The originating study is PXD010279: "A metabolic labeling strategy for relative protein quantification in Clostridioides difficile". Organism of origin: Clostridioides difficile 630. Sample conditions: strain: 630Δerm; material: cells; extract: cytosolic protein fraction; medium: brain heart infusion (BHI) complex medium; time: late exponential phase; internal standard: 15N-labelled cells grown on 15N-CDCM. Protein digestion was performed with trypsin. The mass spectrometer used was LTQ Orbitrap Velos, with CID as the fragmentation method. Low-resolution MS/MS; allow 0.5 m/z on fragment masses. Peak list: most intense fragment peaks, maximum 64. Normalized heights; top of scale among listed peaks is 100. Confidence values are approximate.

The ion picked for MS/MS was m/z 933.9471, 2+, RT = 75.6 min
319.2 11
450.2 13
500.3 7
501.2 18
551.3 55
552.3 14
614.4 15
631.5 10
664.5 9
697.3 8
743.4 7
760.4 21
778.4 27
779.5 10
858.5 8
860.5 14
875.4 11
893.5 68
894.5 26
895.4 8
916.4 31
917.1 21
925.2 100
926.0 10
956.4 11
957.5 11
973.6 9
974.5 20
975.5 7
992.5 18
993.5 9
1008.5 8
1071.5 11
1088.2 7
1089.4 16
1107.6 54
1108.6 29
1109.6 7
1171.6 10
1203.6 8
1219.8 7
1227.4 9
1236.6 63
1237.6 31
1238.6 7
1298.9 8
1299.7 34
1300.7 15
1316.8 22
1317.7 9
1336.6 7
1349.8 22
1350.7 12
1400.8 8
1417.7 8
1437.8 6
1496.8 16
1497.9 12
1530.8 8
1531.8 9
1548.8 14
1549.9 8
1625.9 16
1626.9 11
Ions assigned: 319.2 is y3 +SGR, 450.2 is y4 +M, 551.3 is y5 +T, 664.5 is y6 +I, 778.4 is y7 +N, 893.5 is y8 +D, 992.5 is y9 +V, 1107.6 is y10 +D, 1236.6 is y11 +E, 1349.8 is y12 +L, 1496.8 is y13 +F, 1625.9 is y14 +E, 631.5 is b5, 760.4 is b6 +E, 875.4 is b7 +D, 974.5 is b8 +V, 1203.6 is b10 +DN, 1316.8 is b11 +I, 1417.7 is b12 +T, 1548.8 is b13 +M, 500.3 is b4-H2O, 501.2 is b4-NH3, 614.4 is b5-NH3, 743.4 is b6-NH3, 858.5 is b7-NH3, 1071.5 is b9-H2O, 1299.7 is b11-NH3, 1400.8 is b12-NH3, 1530.8 is b13-H2O, 1531.8 is b13-NH3, 925.2 is prec-H2O^2, 552.3 is y5 iso1, 779.5 is y7 iso1, 894.5 is y8 iso1, 993.5 is y9 iso1, 1108.6 is y10 iso1, 1237.6 is y11 iso1, 1300.7 is b11-NH3 iso1, 1317.7 is b11 iso1, 1350.7 is y12 iso1, 1497.9 is y13 iso1, 1549.9 is b13 iso1, 1626.9 is y14 iso1
Rank 1: QIEFLEDVDNITMSGR (prob. 0.99)
Molecular formula: C79H127N21O29S
Calculated mass: 1865.8829 Da
Error: -1.8 ppm
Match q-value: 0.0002
Stretches of unproven order: Q1-I2, S14-R16